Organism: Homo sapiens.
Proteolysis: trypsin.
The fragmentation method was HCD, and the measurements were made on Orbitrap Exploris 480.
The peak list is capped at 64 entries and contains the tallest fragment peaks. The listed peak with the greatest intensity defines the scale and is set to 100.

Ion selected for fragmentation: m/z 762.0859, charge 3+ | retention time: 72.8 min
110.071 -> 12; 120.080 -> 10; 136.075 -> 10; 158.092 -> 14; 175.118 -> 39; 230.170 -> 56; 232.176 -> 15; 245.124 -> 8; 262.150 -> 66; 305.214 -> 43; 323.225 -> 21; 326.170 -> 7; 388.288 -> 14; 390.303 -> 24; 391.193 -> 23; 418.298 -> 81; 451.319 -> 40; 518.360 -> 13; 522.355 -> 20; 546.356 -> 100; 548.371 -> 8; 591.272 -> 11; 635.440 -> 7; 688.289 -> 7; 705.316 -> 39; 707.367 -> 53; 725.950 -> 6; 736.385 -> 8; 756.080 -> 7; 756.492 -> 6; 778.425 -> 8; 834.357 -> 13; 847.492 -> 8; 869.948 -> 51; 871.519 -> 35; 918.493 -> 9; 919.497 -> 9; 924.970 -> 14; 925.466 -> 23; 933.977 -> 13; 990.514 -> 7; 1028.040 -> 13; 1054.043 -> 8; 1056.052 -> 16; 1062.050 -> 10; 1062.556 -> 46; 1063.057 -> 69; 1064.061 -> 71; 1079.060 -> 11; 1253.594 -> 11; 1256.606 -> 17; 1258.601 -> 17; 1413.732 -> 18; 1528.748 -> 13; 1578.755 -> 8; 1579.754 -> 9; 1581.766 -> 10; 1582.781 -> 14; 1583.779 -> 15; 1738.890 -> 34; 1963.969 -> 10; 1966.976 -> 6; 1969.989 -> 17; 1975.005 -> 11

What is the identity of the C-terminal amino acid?
R (arginine).

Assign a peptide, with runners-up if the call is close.
[TMTpro]-LQPLDFK[TMTpro]ENAEQ[Deamidated]SR (confident)

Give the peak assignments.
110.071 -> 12 [?]; 120.080 -> 10 [Imm-F]; 136.075 -> 10 [?]; 158.092 -> 14 [y1-NH3]; 175.118 -> 39 [y1]; 230.170 -> 56 [?]; 232.176 -> 15 [?]; 245.124 -> 8 [y2-NH3]; 262.150 -> 66 [y2]; 305.214 -> 43 [tag ion]; 323.225 -> 21 [?]; 326.170 -> 7 [int(PLD)]; 388.288 -> 14 [?]; 390.303 -> 24 [a1]; 391.193 -> 23 [y3]; 418.298 -> 81 [b1]; 451.319 -> 40 [?]; 518.360 -> 13 [a2]; 522.355 -> 20 [?]; 546.356 -> 100 [b2]; 548.371 -> 8 [?]; 591.272 -> 11 [y5]; 635.440 -> 7 [?]; 688.289 -> 7 [y6-NH3]; 705.316 -> 39 [y6]; 707.367 -> 53 [y9++]; 725.950 -> 6 [b7++]; 736.385 -> 8 [?]; 756.080 -> 7 [p-H2O+++]; 756.492 -> 6 [b4]; 778.425 -> 8 [?]; 834.357 -> 13 [y7]; 847.492 -> 8 [b9++]; 869.948 -> 51 [y12++]; 871.519 -> 35 [b5]; 918.493 -> 9 [?]; 919.497 -> 9 [?]; 924.970 -> 14 [y13-H2O++]; 925.466 -> 23 [y13-NH3++]; 933.977 -> 13 [y13++]; 990.514 -> 7 [?]; 1028.040 -> 13 [?]; 1054.043 -> 8 [?]; 1056.052 -> 16 [?]; 1062.050 -> 10 [?]; 1062.556 -> 46 [?]; 1063.057 -> 69 [?]; 1064.061 -> 71 [?]; 1079.060 -> 11 [?]; 1253.594 -> 11 [?]; 1256.606 -> 17 [?]; 1258.601 -> 17 [?]; 1413.732 -> 18 [y9]; 1528.748 -> 13 [y10]; 1578.755 -> 8 [?]; 1579.754 -> 9 [?]; 1581.766 -> 10 [?]; 1582.781 -> 14 [?]; 1583.779 -> 15 [?]; 1738.890 -> 34 [y12]; 1963.969 -> 10 [?]; 1966.976 -> 6 [?]; 1969.989 -> 17 [?]; 1975.005 -> 11 [?]